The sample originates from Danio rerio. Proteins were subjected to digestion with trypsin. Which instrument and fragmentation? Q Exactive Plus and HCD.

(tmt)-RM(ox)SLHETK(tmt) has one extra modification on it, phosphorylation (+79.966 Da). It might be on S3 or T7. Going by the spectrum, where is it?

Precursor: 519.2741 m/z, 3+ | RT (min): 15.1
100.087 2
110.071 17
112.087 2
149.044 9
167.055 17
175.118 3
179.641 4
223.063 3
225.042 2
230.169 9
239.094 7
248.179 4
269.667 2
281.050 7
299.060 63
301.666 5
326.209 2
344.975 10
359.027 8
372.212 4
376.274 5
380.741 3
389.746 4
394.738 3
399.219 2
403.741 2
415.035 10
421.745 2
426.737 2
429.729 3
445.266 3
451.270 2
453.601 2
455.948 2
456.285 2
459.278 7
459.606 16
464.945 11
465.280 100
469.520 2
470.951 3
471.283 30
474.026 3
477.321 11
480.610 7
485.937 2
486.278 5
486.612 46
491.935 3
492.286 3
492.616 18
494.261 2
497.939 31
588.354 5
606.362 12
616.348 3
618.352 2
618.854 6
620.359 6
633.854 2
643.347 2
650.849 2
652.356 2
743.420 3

The location is S3: (tmt)-RM(ox)S(ph)LHETK(tmt). Modification at S3 explains y_4 2+ at 372.212, y_2 at 477.321 and y_3 at 606.362; modification at T7 does not.

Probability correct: 0.99
Fragment assignments: 376.274 -> y_1 +K(tmt), 477.321 -> y_2 +T, 606.362 -> y_3 +E, 743.420 -> y_4 +H, 372.212 -> y_4 2+, 588.354 -> y_3-H2O, 301.666 -> b_3-H3PO4 2+, 426.737 -> b_5-H3PO4 2+, 486.612 -> prec-H3PO4 3+, 497.939 -> prec-CH4SO 3+, 110.071 -> imm. H, 112.087 -> imm. R-NH3, 230.169 -> cleaved tag